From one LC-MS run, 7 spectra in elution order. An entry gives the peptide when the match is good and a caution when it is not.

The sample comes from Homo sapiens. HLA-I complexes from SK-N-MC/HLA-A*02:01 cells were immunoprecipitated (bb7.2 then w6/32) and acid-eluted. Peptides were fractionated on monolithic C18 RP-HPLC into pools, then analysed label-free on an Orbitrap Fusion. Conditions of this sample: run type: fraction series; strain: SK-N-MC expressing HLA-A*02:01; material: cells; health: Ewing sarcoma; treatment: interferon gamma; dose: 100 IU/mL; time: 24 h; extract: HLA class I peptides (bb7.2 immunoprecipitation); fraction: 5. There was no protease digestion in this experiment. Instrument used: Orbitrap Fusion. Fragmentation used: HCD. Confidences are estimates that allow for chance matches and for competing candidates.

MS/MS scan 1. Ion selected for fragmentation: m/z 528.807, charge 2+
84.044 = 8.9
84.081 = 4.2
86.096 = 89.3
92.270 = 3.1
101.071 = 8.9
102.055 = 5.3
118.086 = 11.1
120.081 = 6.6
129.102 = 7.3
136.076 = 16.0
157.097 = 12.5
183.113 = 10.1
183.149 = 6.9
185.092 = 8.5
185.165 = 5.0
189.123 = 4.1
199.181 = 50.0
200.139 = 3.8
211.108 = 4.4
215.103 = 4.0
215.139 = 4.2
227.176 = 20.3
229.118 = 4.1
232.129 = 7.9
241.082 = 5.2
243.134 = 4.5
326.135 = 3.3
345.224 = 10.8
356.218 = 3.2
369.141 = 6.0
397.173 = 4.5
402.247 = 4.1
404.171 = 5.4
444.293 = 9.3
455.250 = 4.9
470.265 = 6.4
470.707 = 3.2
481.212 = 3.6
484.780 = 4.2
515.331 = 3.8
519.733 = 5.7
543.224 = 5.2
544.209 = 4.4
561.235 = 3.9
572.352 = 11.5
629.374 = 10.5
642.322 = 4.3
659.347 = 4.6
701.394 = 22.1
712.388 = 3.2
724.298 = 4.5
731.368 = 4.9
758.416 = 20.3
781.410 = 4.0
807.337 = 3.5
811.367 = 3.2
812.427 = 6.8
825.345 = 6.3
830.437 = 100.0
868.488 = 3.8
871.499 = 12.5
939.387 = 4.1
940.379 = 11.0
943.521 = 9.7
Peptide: LLEQEVRAV
Chance of being right: 55%
Competing matches: ILEENIRVA, probability 45%
Another sequence also explains some of the peaks.
Peaks accounted for (first sequence): 84.044 is immonium E-H2O, 86.096 is immonium L/I, 101.071 is immonium Q, 102.055 is immonium E, 118.086 is y1, 189.123 is y2, 199.181 is a2, 211.108 is EV-H2O internal, 215.139 is LE-CO internal, 227.176 is b2, 229.118 is EV internal, 243.134 is LE internal, 345.224 is y3, 356.218 is b3, 444.293 is y4, 470.265 is b8²⁺, 701.394 is y6, 712.388 is b6, 812.427 is y7-H2O, 830.437 is y7, 868.488 is b7, 943.521 is y8
Further peaks fit a co-eluting peptide: SPIENIQRV, charge 2, m/z 528.30; its peaks: 185.092 is b2, 402.247 is y3, 515.331 is y4, 629.374 is y5, 758.416 is y6, 871.499 is y7

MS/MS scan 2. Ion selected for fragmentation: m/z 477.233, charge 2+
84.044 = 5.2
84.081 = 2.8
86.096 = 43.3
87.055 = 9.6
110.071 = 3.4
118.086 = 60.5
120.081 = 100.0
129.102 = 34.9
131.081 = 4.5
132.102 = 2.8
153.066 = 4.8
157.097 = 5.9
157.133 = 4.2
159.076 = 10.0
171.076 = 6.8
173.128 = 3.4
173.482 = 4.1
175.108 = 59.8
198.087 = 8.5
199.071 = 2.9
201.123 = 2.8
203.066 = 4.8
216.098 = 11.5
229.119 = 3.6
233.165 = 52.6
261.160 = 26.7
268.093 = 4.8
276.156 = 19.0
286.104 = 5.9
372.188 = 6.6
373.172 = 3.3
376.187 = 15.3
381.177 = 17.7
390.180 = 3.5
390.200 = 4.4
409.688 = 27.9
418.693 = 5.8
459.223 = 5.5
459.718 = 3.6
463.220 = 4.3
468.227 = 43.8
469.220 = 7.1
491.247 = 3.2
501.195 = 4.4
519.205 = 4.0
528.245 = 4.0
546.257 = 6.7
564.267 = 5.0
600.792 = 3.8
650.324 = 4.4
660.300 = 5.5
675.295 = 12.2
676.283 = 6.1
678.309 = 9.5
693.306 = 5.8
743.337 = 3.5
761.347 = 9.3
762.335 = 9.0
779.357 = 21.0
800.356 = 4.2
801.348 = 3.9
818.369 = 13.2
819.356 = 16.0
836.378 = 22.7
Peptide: FLDSTNTGV
Chance of being right: 99%
Molecular formula: C41H64N10O16 | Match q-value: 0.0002 | Protein: Probable tRNA methyltransferase 9B (TRMT9B, Q9P272)
Peaks accounted for: 86.096 is immonium L/I, 87.055 is immonium N, 118.086 is y1, 120.081 is immonium F, 131.081 is TG-CO internal, 157.097 is y2-H2O, 159.076 is TG internal, 175.108 is y2, 198.087 is TN-H2O internal, 201.123 is LD-CO internal, 203.066 is DS internal, 216.098 is TN internal, 229.119 is LD internal, 233.165 is a2, 261.160 is b2, 276.156 is y3, 372.188 is y4-H2O, 373.172 is y4-NH3, 376.187 is b3, 390.200 is y4, 463.220 is b4, 468.227 is parent-H2O²⁺, 491.247 is y5, 546.257 is b5-H2O, 564.267 is b5, 660.300 is b6-H2O, 675.295 is y7-H2O, 676.283 is y7-NH3, 678.309 is b6, 693.306 is y7, 761.347 is b7-H2O, 762.335 is b7-NH3, 779.357 is b7, 818.369 is b8-H2O, 819.356 is b8-NH3, 836.378 is b8

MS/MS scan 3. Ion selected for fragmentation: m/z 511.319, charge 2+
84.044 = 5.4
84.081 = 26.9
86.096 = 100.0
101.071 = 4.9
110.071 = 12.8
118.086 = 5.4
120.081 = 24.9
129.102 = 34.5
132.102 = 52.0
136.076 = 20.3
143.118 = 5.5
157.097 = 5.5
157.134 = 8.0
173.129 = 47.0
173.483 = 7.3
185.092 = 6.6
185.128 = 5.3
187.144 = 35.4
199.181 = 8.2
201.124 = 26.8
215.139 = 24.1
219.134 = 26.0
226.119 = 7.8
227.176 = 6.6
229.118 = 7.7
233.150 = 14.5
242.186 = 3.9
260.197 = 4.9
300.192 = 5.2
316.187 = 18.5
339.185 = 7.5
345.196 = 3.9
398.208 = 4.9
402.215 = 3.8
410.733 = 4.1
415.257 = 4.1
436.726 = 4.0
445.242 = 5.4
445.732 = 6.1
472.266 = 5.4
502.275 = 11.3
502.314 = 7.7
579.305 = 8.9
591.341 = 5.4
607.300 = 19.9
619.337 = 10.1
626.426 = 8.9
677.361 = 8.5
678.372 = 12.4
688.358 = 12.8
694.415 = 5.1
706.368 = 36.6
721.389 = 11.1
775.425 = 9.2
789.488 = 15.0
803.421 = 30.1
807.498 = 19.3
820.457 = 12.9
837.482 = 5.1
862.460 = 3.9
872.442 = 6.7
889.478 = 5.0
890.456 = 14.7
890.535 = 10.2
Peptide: TLIKAVYTL
Chance of being right: 99%
Molecular formula: C49H84N10O13 | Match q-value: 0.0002 | Protein: Testis-expressed protein 10 (TEX10, Q9NXF1)
Peaks accounted for: 84.081 is immonium K-NH3, 86.096 is immonium L/I, 132.102 is y1, 136.076 is immonium Y, 187.144 is a2, 215.139 is b2, 233.150 is y2, 502.314 is parent-H2O²⁺, 626.426 is b6, 694.415 is y6, 789.488 is b7, 807.498 is y7, 890.535 is b8

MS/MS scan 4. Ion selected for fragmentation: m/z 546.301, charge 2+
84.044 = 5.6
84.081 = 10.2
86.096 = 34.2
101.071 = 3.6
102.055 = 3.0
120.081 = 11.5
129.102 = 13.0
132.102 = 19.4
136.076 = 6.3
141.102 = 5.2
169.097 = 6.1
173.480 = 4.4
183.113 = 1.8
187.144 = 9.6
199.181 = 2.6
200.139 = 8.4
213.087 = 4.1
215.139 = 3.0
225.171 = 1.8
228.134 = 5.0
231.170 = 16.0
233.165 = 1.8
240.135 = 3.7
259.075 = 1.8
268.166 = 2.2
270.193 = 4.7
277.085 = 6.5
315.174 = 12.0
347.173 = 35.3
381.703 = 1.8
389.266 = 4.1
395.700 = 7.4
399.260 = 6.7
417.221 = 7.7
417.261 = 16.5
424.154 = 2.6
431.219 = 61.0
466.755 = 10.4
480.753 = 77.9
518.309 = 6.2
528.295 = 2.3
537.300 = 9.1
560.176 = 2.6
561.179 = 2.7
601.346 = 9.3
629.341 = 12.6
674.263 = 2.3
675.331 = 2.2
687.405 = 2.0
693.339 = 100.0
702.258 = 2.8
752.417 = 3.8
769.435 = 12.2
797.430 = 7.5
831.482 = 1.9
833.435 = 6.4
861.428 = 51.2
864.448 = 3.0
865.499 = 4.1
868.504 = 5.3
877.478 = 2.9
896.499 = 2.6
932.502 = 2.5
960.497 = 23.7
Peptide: RLFEM(+15.99)PAVL
Chance of being right: 99%
Molecular formula: C50H82N12O13S | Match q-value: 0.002 | Protein: GTP-binding protein 8 (GTPBP8, Q8N3Z3)
Peaks accounted for: 84.044 is immonium E-H2O, 86.096 is immonium L/I, 102.055 is immonium E, 120.081 is immonium F, 132.102 is y1, 141.102 is PA-CO internal, 169.097 is PA internal, 231.170 is y2, 259.075 is EM(+15.99)-H2O internal, 268.166 is PAV internal, 270.193 is b2, 277.085 is EM(+15.99) internal, 347.173 is b5²⁺, 389.266 is a3, 395.700 is b6²⁺, 399.260 is y4, 417.261 is b3, 424.154 is FEM(+15.99) internal, 431.219 is b7²⁺, 480.753 is b8²⁺, 528.295 is b4-H2O, 537.300 is parent-H2O²⁺, 629.341 is b5-CH4SO, 693.339 is b5, 797.430 is b7-CH4SO, 833.435 is a7, 861.428 is b7, 896.499 is b8-CH4SO, 932.502 is a8, 960.497 is b8

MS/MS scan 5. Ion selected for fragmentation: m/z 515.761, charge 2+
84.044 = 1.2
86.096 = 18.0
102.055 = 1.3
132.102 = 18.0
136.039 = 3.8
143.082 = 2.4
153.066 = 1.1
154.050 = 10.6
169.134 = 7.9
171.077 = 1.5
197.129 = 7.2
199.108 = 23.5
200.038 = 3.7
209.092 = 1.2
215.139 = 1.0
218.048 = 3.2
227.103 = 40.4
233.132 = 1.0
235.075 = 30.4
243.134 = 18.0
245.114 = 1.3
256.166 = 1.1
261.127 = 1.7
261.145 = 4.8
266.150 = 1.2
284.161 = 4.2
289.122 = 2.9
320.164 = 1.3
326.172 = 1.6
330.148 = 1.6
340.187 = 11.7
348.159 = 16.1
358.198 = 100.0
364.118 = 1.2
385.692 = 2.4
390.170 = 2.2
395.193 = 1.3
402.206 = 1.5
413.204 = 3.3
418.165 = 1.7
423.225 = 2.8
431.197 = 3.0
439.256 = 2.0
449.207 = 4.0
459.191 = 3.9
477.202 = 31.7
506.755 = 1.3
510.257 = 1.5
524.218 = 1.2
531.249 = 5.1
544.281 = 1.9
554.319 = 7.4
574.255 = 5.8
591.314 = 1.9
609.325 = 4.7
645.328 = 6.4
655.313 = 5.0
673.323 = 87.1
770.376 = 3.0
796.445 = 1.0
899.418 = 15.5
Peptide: SM(+15.99)LEPVPEL
Chance of being right: 99%
Molecular formula: C45H75N9O16S | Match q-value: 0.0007 | Protein: Ubiquitin conjugation factor E4 B (UBE4B, O95155)
Peaks accounted for: 84.044 is immonium E-H2O, 86.096 is immonium L/I, 102.055 is immonium E, 132.102 is y1, 169.134 is PV-CO internal, 171.077 is b2-CH4SO, 197.129 is PV internal, 199.108 is EP-CO internal, 209.092 is EP-H2O internal, 227.103 is EP internal, 233.132 is M(+15.99)L-CO internal, 235.075 is b2, 243.134 is y2-H2O, 261.127 is M(+15.99)L internal, 261.145 is y2, 284.161 is b3-CH4SO, 320.164 is a3, 326.172 is EPV internal, 330.148 is b3-H2O, 340.187 is y3-H2O, 348.159 is b3, 358.198 is y3, 390.170 is M(+15.99)LE internal, 413.204 is b4-CH4SO, 423.225 is EPVP internal, 439.256 is y4-H2O, 449.207 is a4, 459.191 is b4-H2O, 477.202 is b4, 506.755 is parent-H2O²⁺, 510.257 is b5-CH4SO, 554.319 is y5, 574.255 is b5, 609.325 is b6-CH4SO, 645.328 is a6, 655.313 is b6-H2O, 673.323 is b6, 770.376 is b7, 796.445 is y7, 899.418 is b8

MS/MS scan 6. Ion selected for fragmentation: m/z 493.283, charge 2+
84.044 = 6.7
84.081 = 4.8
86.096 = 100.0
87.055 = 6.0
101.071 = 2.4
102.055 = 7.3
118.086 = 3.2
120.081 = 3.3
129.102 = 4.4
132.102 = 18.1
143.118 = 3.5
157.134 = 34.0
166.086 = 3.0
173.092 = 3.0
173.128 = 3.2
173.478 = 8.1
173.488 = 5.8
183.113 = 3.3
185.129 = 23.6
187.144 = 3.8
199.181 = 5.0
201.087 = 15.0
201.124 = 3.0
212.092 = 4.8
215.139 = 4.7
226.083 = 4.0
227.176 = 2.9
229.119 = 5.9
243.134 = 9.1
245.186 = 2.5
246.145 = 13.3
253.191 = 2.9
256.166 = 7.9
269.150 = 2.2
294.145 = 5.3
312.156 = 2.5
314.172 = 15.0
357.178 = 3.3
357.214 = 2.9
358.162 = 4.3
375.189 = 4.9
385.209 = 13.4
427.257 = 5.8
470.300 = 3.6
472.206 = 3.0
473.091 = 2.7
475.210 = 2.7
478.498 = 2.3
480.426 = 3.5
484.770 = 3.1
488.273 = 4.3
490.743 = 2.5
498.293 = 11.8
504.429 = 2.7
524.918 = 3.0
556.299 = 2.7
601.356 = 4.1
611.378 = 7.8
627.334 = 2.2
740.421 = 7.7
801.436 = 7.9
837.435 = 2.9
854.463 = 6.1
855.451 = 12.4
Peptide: AIAELLENI
Chance of being right: 99%
Molecular formula: C44H76N10O15 | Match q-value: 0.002 | Protein: DEP domain-containing protein 1A (DEPDC1, Q5TB30)
Peaks accounted for: 84.044 is immonium E-H2O, 86.096 is immonium L/I, 87.055 is immonium N, 102.055 is immonium E, 132.102 is y1, 157.134 is a2, 173.092 is AE-CO internal, 185.129 is b2, 199.181 is LL-CO internal, 201.087 is AE internal, 215.139 is EL-CO internal, 227.176 is LL internal, 229.119 is y2-NH3, 243.134 is EL internal, 246.145 is y2, 256.166 is b3, 314.172 is IAE internal, 357.178 is y3-H2O, 357.214 is a4, 358.162 is y3-NH3, 375.189 is y3, 385.209 is b4, 427.257 is IAEL internal, 470.300 is a5, 484.770 is parent-NH3²⁺, 488.273 is y4, 498.293 is b5, 601.356 is y5, 611.378 is b6, 740.421 is b7, 801.436 is y7, 837.435 is b8-NH3, 854.463 is b8

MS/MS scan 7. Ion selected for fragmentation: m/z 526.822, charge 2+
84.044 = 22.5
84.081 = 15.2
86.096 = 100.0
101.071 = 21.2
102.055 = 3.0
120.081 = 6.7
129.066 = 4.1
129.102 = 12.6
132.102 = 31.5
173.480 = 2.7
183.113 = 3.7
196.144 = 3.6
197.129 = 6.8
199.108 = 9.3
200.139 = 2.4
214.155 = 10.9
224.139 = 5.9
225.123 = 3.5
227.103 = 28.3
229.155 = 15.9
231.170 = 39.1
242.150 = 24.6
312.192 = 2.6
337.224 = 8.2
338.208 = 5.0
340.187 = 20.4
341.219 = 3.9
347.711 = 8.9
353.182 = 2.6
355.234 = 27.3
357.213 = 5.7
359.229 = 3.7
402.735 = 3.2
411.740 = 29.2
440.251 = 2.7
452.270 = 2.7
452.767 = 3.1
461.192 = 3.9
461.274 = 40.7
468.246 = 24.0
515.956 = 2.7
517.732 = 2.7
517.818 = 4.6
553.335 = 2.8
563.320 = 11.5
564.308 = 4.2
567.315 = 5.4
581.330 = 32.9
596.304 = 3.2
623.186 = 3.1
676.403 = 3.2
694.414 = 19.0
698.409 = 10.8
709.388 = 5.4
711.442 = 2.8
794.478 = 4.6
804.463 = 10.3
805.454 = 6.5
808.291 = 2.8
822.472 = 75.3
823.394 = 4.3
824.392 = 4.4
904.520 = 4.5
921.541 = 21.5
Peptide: QLLPELQVI
Chance of being right: 99%
Molecular formula: C49H85N11O14 | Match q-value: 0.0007 | Protein: Importin-11 (IPO11, Q9UI26)
Peaks accounted for: 84.044 is immonium E-H2O, 86.096 is immonium L/I, 101.071 is a1, 102.055 is immonium E, 132.102 is y1, 199.108 is PE-CO internal, 214.155 is a2, 224.139 is b2-H2O, 225.123 is b2-NH3, 227.103 is PE internal, 231.170 is y2, 242.150 is b2, 337.224 is b3-H2O, 338.208 is b3-NH3, 340.187 is LPE internal, 341.219 is y3-H2O, 355.234 is b3, 359.229 is y3, 468.246 is PELQ internal, 517.818 is parent-H2O²⁺, 553.335 is a5, 563.320 is b5-H2O, 564.308 is b5-NH3, 567.315 is PELQV internal, 581.330 is b5, 676.403 is b6-H2O, 694.414 is b6, 698.409 is y6, 794.478 is a7, 804.463 is b7-H2O, 805.454 is b7-NH3, 822.472 is b7, 904.520 is b8-NH3, 921.541 is b8